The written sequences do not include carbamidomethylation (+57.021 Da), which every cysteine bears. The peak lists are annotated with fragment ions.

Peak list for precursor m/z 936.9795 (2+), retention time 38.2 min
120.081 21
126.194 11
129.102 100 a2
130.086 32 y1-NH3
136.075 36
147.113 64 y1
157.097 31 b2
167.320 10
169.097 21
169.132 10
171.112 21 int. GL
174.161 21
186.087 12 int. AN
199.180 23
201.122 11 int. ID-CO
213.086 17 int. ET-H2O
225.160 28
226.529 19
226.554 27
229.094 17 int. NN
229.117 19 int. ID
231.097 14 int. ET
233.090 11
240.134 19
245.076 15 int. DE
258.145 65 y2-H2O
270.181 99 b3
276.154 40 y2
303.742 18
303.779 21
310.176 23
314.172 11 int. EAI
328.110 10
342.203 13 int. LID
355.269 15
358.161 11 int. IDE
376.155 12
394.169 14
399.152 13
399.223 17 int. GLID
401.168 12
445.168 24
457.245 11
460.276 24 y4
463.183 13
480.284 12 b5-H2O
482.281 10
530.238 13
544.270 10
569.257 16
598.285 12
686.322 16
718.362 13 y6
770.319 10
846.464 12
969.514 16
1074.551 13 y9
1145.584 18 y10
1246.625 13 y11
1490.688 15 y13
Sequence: VGLIDETANNKEEAIEK (0.99)
Modified residues: none
Precursor error: -1.7 ppm
Share of listed intensity explained: 56%
Backbone bonds with an ion: 10 of 16
Protein match: Enoyl-CoA delta isomerase 1, mitochondrial (Dmel\CG4598, Q9VL68)
Residues: 196-212
Species: Drosophila melanogaster
Precursor neutral mass: 1871.944 Da
Residues the ladder does not order: V1-G2, D5-E6, N9-K11, A14-I15

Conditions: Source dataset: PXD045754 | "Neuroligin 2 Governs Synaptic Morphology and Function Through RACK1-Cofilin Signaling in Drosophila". The sample analysed here came from Drosophila melanogaster. Experimental condition: extract: affinity pull-down. Protease used: trypsin. Acquisition details: instrument Q Exactive, fragmentation HCD.